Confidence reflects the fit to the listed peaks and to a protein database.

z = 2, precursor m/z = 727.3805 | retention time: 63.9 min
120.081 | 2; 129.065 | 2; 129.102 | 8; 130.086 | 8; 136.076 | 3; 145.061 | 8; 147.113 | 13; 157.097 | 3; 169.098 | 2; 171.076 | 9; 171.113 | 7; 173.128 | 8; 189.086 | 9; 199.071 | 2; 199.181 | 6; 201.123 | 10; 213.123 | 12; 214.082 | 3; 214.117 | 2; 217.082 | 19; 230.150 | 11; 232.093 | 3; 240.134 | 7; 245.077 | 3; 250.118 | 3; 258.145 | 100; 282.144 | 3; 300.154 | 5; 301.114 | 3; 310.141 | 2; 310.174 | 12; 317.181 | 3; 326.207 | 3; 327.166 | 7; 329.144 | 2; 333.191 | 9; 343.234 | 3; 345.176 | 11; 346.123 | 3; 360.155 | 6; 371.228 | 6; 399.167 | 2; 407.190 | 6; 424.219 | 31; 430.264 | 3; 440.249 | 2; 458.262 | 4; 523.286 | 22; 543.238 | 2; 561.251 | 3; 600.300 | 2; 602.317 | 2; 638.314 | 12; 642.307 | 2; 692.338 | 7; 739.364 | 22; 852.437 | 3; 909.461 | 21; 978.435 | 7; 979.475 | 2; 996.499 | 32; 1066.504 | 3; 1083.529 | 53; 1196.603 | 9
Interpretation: SGLLSSGLTDVNYK - 99%
Modifications: none; Molecular formula: C63H104N16O23; Monoisotopic mass: 1452.7460 Da; Intensity explained: 81%; Precursor neutral mass: 1452.746 Da
Identified fragments: 129.102 y1-H2O | 130.086 y1-NH3 | 136.076 Y immonium | 145.061 b2 | 147.113 y1 | 171.113 int. GL | 173.128 int. LS-CO | 189.086 int. TD-CO | 199.071 int. TD-H2O | 201.123 int. LS | 214.082 int. SSG-H2O | 214.117 int. VN | 217.082 int. TD | 230.150 a3 | 232.093 int. SSG | 240.134 b3-H2O | 258.145 b3 | 310.174 y2 | 329.144 int. DVN | 343.234 a4 | 345.176 int. LSSG | 371.228 b4 | 407.190 y3-NH3 | 424.219 y3 | 430.264 a5 | 440.249 b5-H2O | 458.262 b5 | 523.286 y4 | 602.317 b7 | 638.314 y5 | 739.364 y6 | 852.437 y7 | 909.461 y8 | 979.475 y9-NH3 | 996.499 y9 | 1066.504 y10-NH3 | 1083.529 y10 | 1196.603 y11

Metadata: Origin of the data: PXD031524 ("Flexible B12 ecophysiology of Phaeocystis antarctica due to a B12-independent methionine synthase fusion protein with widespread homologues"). In terms of species, the sample is from Phaeocystis antarctica. Protease: trypsin. Recorded on Q Exactive.